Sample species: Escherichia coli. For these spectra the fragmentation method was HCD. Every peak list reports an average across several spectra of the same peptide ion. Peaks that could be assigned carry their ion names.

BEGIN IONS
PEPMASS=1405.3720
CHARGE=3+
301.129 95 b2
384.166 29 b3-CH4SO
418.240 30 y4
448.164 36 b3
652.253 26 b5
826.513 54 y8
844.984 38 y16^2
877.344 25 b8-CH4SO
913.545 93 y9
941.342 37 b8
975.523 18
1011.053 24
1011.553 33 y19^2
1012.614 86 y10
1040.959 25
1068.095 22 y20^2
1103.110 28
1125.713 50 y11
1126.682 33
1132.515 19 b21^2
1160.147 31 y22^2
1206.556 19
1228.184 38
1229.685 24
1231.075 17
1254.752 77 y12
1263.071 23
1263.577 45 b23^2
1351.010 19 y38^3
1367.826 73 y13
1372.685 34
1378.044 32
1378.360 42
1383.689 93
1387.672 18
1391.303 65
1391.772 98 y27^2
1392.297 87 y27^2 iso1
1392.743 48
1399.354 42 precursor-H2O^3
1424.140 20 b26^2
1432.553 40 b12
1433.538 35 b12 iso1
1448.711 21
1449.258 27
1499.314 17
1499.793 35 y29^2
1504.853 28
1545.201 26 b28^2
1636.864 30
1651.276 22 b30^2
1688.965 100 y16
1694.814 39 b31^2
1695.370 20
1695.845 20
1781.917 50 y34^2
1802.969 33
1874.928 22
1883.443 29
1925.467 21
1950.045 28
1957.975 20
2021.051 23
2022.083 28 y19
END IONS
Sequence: YHM(+15.99)GFSSDFQTDGGLVHLALAFN(+0.98)PSHLEIVSPVVIGSVR
Confidence: fair, 70%
Lower-ranked matches: YHM(+15.99)GFSSDFQ(+0.98)TDGGLVHLALAFNPSHLEIVSPVVIGSVR (speculative, 30%)
These differ only in where the modification sits.
Source protein: 2-oxoglutarate dehydrogenase E1 component (sucA, P0AFG3)
Protein positions: 297-335
Taxon: Escherichia coli